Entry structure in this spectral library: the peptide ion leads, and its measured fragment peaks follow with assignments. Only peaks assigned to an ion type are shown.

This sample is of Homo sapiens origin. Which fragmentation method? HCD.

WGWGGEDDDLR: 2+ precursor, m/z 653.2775
158.092 2.8 [y1-NH3]
159.091 100.0 [immonium W]
175.119 13.1 [y1]
216.113 3.2 [a2]
244.108 16.9 [b2]
288.202 67.5 [y2]
403.229 7.3 [y3]
487.210 6.1 [b4]
518.255 9.4 [y4]
633.284 16.2 [y5]
762.324 2.9 [y6]
819.347 24.6 [y7]
876.367 88.8 [y8]
1062.445 25.6 [y9]
1119.471 33.0 [y10]
ID confidence: 0.99

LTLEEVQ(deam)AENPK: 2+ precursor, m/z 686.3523
129.102 46.7 [y1-H2O]
130.087 7.7 [y1-NH3]
147.113 20.8 [y1]
187.144 76.3 [a2]
197.128 19.4 [b2-H2O]
215.139 84.1 [b2]
243.134 23.4 [internal-LE]
244.165 43.7 [y2]
310.213 24.7 [b3-H2O]
344.180 15.2 [internal-TLE]
358.207 17.7 [y3]
558.292 24.6 [y5]
669.317 19.6 [y6-H2O]
786.398 60.6 [y7]
897.427 15.7 [y8-H2O]
915.437 100.0 [y8]
1044.477 66.8 [y9]
1157.564 45.4 [y10]
ID confidence: 0.99

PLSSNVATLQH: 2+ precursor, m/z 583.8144
110.072 24.6 [immonium H]
156.077 71.1 [y1]
183.150 100.0 [a2]
211.145 37.5 [b2]
266.125 8.8 [y2-H2O]
267.109 15.8 [y2-NH3]
284.135 15.6 [y2]
298.178 18.1 [b3]
397.218 11.5 [y3]
498.264 18.0 [y4]
569.307 33.9 [y5]
574.808 9.2 [p-H2O²⁺]
598.320 13.0 [b6]
669.366 10.9 [b7]
782.419 9.3 [y7]
956.481 64.8 [y9]
1069.569 15.9 [y10]
ID confidence: 0.99

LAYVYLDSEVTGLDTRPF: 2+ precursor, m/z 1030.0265
136.076 96.7 [immonium Y]
185.129 22.4 [b2]
235.110 9.3 [internal-AY]
263.140 62.2 [y2]
277.155 10.4 [internal-YL]
334.179 15.7 [internal-AYV]
348.193 100.0 [b3]
376.224 11.6 [internal-VYL]
392.183 16.5 [internal-YLD]
419.270 27.2 [a4]
426.204 10.6 [internal-YVY]
447.261 35.5 [b4]
497.241 9.5 [internal-AYVY]
520.290 81.3 [y4]
582.331 16.0 [a5]
610.327 24.0 [b5]
635.317 35.2 [y5]
805.422 44.6 [y7]
906.471 57.9 [y8]
1005.540 38.0 [y9]
1134.585 15.1 [y10]
1221.615 41.3 [y11]
1336.643 50.1 [y12]
1449.727 40.3 [y13]
1612.792 37.1 [y14]
ID confidence: 0.99